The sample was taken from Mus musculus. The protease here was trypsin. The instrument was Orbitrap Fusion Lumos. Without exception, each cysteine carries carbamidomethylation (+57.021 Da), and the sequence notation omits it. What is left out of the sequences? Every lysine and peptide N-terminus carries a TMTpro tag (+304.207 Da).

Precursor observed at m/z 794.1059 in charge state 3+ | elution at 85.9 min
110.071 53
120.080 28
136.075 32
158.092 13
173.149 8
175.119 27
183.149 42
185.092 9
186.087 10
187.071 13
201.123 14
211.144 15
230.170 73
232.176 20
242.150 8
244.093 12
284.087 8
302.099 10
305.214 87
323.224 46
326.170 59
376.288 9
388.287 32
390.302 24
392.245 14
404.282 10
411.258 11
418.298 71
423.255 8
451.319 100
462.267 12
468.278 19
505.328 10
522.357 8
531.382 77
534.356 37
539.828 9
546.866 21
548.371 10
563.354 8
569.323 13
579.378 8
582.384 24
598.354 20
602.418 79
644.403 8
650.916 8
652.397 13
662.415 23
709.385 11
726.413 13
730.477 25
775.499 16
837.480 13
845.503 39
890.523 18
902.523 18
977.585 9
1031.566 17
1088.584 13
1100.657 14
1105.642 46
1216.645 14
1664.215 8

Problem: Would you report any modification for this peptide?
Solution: Yes - oxidation on M15.

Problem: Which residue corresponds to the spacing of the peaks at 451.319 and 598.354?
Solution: Observed 147.035, residue mass 147.035, matched to methionine (M) with oxidation.

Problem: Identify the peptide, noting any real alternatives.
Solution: ILAQDGEGQPIDIQM[Oxidation]K (99%)

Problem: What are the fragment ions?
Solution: 451.319 [y1], 305.214 [whole tag], 602.418 [b3], 531.382 [b2], 418.298 [b1], 326.170 [internal-PID], 845.503 [b5], 534.356 [y2-CH4SO], 730.477 [b4], 390.302 [a1], 662.415 [y3-CH4SO], 598.354 [y2], 902.523 [b6], 890.523 [y5-CH4SO], 1031.566 [b7], 775.499 [y4-CH4SO], 1100.657 [y7-CH4SO], 1216.645 [b9], 726.413 [y3], 1088.584 [b8], 244.093 [internal-GEG], 709.385 [y3-NH3], 302.099 [internal-DGE], 284.087 [internal-DGE-H2O]

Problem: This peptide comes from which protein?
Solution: Filamin-B (Flnb, Q80X90), residues 682 to 697.

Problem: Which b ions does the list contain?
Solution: b1, b2, b3, b4, b5, b6, b7, b8 and b9.

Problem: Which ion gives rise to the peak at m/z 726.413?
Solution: The peak at m/z 726.413 is the ion y3, which here means the last 3 residues (QMK), charge 1+.